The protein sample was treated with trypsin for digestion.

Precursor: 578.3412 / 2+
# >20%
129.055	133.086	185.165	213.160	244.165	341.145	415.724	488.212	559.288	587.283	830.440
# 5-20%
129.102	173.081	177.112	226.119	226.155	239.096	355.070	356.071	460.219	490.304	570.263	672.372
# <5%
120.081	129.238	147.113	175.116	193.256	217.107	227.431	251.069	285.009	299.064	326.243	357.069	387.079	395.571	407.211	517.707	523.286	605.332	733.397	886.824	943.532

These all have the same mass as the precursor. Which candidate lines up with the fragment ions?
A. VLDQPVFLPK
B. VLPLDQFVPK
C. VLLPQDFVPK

VLLPQDFVPK, choice C. Matched b and y ions by option: 4 for A, 6 for B and 10 for C.

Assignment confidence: near certain, 99%
Peak identities: 147.11 [y1], 244.17 [y2], 490.30 [y4], 605.33 [y5], 733.40 [y6], 830.44 [y7], 415.72 [y7^2], 943.53 [y8], 213.16 [b2], 326.24 [b3], 129.10 [y1-18], 226.16 [y2-18], 407.21 [y7-17^2], 185.17 [a2], 226.12 [internal PQ], 341.15 [internal PQD], 488.21 [internal PQDF], 587.28 [internal PQDFV], 120.08 [imm. F]